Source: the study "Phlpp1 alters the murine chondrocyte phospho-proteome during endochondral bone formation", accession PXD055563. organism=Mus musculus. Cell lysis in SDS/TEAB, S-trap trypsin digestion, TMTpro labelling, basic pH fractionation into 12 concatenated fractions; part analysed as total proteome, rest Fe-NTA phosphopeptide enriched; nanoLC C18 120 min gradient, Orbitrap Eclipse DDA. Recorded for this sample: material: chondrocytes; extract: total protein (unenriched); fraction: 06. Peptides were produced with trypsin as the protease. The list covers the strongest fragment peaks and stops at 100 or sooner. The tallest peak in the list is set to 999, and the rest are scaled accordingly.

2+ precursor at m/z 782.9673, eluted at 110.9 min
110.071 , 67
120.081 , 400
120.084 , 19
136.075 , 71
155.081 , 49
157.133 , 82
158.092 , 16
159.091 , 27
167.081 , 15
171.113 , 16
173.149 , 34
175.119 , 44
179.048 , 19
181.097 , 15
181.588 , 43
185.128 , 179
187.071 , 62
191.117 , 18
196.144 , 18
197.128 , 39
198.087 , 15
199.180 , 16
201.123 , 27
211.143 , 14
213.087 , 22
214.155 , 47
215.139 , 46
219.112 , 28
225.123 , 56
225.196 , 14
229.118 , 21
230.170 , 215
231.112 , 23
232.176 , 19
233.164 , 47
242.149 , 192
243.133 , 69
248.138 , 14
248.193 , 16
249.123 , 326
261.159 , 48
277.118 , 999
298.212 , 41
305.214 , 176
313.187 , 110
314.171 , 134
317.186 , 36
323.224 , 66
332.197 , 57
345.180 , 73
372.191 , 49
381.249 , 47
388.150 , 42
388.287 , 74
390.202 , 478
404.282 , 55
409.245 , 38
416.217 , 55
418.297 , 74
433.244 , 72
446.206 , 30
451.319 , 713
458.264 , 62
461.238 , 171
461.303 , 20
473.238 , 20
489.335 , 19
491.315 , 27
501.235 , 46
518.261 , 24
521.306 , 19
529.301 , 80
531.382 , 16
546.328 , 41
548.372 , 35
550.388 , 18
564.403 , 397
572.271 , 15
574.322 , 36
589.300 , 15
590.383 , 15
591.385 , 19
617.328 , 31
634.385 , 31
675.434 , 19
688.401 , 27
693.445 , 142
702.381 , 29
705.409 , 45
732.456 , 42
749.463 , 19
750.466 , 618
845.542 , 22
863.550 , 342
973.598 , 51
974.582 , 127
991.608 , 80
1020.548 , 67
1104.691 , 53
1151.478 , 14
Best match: FELALQLGELK(tmtpro) (0.99)
Formula: C67[13C]7H122N14[15N]2O20
Calculated monoisotopic mass: 1563.9197 Da
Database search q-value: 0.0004
Measured neutral mass: 1563.920 Da
Marked peaks: b2+ = 277.118, y1+ = 451.319, y4+ = 750.466, b3+ = 390.202, immonium F = 120.081, y2+ = 564.403, y5+ = 863.550, a2+ = 249.123, LQ internal = 242.149, LA internal = 185.128, whole tag = 305.214, b4+ = 461.238, y3+ = 693.445, ELA internal = 314.171, y6-NH3+ = 974.582, ALQ internal = 313.187, LA-CO internal = 157.133, y6+ = 991.608, a4+ = 433.244, EL internal = 243.133, GE internal = 187.071, EL-H2O internal = 225.123, y7+ = 1104.691, y6-H2O+ = 973.598, b3-H2O+ = 372.191, LQ-CO internal = 214.155, EL-CO internal = 215.139, y4-H2O+ = 732.456, LAL internal = 298.212, a5+ = 546.328, b5+ = 574.322, b6+ = 702.381, y5-H2O+ = 845.542, y3-H2O+ = 675.434, LG internal = 171.113